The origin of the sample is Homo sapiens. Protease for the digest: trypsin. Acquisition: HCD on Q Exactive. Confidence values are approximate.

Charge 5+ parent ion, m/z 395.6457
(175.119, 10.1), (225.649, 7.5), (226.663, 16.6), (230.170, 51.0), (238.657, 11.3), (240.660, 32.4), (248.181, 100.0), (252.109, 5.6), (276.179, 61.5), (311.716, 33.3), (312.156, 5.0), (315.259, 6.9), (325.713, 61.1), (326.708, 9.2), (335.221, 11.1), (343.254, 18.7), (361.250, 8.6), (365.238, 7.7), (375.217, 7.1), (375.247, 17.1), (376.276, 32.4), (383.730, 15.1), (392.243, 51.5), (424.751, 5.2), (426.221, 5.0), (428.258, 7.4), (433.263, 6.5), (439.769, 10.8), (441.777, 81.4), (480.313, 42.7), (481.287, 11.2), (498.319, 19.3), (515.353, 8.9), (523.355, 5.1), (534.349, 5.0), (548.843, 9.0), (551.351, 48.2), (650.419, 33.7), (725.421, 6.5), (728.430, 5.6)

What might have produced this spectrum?
1. (tmt)-LHAVVETLVNHRK(tmt)	0.99

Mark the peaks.
441.777 y(5)^2+ | 276.179 b(3)^2+ | 325.713 b(4)^2+ | 392.243 y(4)^2+ | 230.170 intact tag | 551.351 b(3) | 480.313 b(2) | 650.419 b(4) | 240.660 b(2)^2+ | 376.276 y(1) | 498.319 y(6)^2+ | 343.254 b(1) | 375.247 b(5)^2+ | 383.730 y(4)-NH3^2+ | 481.287 b(7)-H2O^2+ | 335.221 y(3)^2+ | 439.769 b(6)^2+ | 326.708 y(3)-NH3^2+ | 548.843 y(7)^2+ | 515.353 y(2)-NH3 | 315.259 a(1) | 433.263 y(5)-NH3^2+ | 252.109 int(NH) | 523.355 a(3)

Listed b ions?
b1, b2, b3, b4, b5 and b6.